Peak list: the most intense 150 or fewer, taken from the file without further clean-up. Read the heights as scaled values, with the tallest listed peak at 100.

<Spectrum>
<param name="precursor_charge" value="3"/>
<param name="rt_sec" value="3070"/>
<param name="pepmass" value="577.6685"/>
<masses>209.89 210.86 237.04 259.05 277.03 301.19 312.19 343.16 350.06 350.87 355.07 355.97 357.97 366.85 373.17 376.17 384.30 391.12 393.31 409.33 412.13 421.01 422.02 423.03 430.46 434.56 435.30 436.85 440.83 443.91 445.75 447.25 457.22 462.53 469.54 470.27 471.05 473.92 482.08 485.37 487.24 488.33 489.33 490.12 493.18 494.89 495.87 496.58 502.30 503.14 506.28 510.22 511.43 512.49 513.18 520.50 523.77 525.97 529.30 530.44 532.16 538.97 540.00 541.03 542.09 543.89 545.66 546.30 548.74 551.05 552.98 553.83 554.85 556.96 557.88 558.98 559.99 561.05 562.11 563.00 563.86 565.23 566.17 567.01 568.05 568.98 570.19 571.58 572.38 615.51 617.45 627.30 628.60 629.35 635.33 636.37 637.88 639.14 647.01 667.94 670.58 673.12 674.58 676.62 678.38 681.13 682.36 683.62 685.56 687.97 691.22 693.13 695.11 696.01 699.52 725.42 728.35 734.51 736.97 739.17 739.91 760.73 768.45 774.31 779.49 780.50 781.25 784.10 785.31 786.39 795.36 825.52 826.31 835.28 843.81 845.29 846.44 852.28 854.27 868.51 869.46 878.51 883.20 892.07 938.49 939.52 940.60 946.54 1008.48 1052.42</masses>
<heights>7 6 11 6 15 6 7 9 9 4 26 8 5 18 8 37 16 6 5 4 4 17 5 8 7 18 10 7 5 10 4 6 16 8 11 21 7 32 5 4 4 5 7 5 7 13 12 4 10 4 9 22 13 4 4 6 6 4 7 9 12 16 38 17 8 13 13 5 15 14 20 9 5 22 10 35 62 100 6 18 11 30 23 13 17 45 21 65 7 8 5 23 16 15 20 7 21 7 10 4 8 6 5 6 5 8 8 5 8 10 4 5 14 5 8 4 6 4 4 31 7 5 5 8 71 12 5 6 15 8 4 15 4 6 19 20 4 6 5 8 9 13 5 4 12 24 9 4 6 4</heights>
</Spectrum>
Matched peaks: 571.58 (precursor-18^3+); 473.92 (b(9)^2+); 627.30 (y(6)); 637.88 (b(13)^2+); 635.33 (b(6)); 552.98 (b(11)^2+); 366.85 (b(7)^2+); 457.22 (y(4)); 548.74 (y(11)^2+); 785.31 (y(8)); 695.11 (b(14)^2+); 237.04 (b(2)); 443.91 (y(9)^2+); 502.30 (b(10)^2+); 343.16 (y(3)); 350.06 (b(3)); 786.39 (y(8) isotope); 636.37 (b(6) isotope); 728.35 (y(7)); 946.54 (b(9))
Shortlist:
1) VHLATIPITGTGINPAR | 99%
Mods: none
Calculated monoisotopic mass: 1729.9839 Da
Mass error: -0.1 ppm
Explained intensity: 18%
Cleavages seen: 10 of 16
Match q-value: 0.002
Observed mass: 1729.984 Da
Specificity: one end was not made by the enzyme

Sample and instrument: Protein digestion was performed with trypsin. The peptide ions were fragmented by CID. Fragment tolerance: 0.5 m/z.